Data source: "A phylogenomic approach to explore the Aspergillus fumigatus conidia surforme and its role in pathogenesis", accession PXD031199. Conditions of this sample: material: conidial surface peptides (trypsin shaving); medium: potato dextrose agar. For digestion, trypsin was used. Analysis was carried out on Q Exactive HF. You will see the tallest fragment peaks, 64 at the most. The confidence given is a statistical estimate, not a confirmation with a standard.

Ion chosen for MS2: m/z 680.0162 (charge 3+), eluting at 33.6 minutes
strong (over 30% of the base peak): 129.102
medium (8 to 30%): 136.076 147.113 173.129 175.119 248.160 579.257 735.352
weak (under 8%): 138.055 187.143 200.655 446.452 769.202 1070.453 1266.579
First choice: IKTVSDKPVYGDGVTDDTK [very likely, 90%]
Calculated monoisotopic mass: 2037.0266 Da; Error: +0.1 ppm; Intensity explained: 76%; Precursor neutral mass: 2037.027 Da; Order not shown by the fragments: I1-K7, P8-V9, Y10-D12, G13-V14, T15-D17
Assigned peaks: y1-18 (129.102), immonium Y (136.076), y1 (147.113), y2 (248.160), y5 (579.257), y7 (735.352), y10 (1070.453), y12 (1266.579)